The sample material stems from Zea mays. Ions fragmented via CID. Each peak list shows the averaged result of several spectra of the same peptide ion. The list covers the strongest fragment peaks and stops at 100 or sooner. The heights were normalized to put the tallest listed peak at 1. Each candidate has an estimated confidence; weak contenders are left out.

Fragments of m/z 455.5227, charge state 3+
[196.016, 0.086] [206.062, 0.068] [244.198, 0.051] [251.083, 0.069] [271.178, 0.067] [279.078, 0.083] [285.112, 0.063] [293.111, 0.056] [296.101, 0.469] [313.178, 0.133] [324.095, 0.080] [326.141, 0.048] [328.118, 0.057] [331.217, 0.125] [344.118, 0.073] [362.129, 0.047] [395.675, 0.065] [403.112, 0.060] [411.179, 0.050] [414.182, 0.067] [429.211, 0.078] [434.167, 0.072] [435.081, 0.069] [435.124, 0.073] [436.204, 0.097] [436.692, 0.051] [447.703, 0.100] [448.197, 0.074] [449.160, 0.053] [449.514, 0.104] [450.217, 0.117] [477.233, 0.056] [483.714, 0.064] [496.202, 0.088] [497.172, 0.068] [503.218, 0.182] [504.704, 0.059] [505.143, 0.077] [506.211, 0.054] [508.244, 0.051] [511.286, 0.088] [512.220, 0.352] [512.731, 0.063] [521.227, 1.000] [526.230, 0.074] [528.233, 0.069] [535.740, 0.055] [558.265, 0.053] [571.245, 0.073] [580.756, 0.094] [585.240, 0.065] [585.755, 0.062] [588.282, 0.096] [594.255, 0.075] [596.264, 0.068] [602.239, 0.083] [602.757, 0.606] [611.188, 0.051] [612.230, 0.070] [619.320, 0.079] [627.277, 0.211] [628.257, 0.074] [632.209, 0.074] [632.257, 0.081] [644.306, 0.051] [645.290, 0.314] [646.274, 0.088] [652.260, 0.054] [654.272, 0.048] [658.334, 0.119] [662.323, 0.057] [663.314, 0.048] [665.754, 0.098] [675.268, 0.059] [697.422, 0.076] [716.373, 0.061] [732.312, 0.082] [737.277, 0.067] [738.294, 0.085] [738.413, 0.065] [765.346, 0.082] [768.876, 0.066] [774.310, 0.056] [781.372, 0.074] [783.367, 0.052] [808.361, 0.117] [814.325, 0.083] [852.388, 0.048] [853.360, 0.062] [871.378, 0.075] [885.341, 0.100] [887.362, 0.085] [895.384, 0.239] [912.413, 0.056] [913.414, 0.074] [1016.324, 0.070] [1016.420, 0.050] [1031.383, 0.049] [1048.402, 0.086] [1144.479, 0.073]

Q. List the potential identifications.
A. C[+57.0215]YESYSEDRR [0.99]

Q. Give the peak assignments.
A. 521.227 = y(8)++; 602.757 = y(9)++; 296.101 = a(2)+; 512.220 = y(8)-H2O++; 645.290 = y(5)-NH3+; 895.384 = y(7)-NH3+; 331.217 = y(2)+; 808.361 = y(6)-NH3+; 449.514 = p-H2O+++; 447.703 = y(7)-H2O++; 324.095 = b(2)+; 429.211 = y(3)-NH3+; 594.255 = y(9)-NH3++; 448.197 = y(7)-NH3++; 435.124 = b(3)-H2O+; 1016.324 = b(8)-H2O+; 662.323 = y(5)+; 293.111 = int. YE; 912.413 = y(7)+; 558.265 = y(4)-NH3+; 644.306 = y(5)-H2O+

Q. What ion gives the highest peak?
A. The annotation at m/z 521.227 is y(8)++, which stands for the last 8 residues (ESYSEDRR), charge 2+.